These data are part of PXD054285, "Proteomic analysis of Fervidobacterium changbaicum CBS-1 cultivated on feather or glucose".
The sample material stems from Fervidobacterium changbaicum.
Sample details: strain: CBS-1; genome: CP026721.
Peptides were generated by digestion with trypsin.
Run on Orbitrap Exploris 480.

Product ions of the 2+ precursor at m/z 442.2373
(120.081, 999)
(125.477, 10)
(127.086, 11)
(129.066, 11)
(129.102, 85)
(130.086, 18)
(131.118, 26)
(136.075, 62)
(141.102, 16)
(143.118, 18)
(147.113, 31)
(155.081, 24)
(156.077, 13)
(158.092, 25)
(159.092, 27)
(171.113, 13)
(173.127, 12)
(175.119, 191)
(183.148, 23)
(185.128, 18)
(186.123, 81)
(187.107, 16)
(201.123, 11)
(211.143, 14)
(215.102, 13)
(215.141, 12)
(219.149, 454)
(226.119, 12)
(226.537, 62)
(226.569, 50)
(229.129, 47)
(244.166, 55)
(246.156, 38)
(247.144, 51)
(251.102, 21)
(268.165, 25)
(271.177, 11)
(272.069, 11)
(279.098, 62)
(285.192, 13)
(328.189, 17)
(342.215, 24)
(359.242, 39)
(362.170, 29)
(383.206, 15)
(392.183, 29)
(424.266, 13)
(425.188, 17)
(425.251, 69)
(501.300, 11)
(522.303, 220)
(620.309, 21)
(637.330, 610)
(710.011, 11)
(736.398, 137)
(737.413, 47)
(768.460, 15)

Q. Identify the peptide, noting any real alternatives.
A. FVDYLAR
Est. probability: 0.99

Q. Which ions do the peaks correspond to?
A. 120.081 is Imm-F, 136.075 is Imm-Y, 158.092 is y1-NH3, 175.119 is y1, 185.128 is internal-LA, 187.107 is internal-VD-CO, 215.102 is internal-VD, 219.149 is a2, 246.156 is y2, 247.144 is b2, 251.102 is internal-DY-CO, 279.098 is internal-DY, 342.215 is y3-NH3, 359.242 is y3, 362.170 is b3, 392.183 is internal-DYL, 522.303 is y4, 620.309 is b5-H2O, 637.330 is y5, 736.398 is y6

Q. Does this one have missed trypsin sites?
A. Missed cleavages: none.

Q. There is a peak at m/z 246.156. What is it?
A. For m/z 246.156, the assignment is y2: the last 2 residues (AR), charge 1+.

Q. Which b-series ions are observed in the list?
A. b2 and b3.